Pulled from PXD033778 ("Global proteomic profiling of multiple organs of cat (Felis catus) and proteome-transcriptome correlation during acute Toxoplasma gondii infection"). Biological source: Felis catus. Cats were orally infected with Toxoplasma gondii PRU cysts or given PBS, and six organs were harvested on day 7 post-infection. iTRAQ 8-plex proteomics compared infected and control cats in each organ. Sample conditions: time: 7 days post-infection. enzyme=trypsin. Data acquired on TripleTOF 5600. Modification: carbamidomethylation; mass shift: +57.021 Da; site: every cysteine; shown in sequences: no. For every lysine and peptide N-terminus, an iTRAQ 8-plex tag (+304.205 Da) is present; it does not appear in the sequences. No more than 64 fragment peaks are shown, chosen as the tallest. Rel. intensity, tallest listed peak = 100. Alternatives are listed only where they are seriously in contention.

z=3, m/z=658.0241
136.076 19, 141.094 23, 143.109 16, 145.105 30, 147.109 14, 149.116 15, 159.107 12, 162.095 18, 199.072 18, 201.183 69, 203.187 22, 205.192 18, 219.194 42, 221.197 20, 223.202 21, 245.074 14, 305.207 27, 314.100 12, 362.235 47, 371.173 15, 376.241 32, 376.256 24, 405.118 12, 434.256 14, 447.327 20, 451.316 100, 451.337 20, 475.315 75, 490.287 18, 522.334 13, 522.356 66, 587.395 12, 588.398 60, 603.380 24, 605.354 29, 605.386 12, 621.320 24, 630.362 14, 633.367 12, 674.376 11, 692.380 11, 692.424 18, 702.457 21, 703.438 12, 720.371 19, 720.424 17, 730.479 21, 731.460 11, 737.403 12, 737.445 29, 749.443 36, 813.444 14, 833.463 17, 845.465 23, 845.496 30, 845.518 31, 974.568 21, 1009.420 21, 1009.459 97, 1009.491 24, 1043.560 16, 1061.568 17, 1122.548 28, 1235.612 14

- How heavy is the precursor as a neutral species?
  Take the m/z, subtract 1.00728, multiply what remains by 3, and you get 1971.050 Da.

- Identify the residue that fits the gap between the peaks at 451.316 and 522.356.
  The peaks are 71.040 apart, matching alanine (A) with residue mass 71.037.

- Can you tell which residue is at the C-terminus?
  K = lysine.

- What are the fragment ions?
  451.32 (y1 +K) | 522.36 (y2 +A) | 737.45 (y4 +SQ) | 376.26 (b1 +A) | 605.35 (b3 +TQ) | 1009.46 (b6 +CED) | 1122.55 (b7 +L) | 1235.61 (b8 +L) | 720.42 (y4-NH3)

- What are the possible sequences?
  #1 ATQCEDLLSQAK (secure, 99%)

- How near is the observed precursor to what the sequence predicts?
  Against the calculated m/z of 658.0258, the error is -2.6 ppm.

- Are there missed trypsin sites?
  None were missed.

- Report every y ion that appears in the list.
  y1, y2 and y4.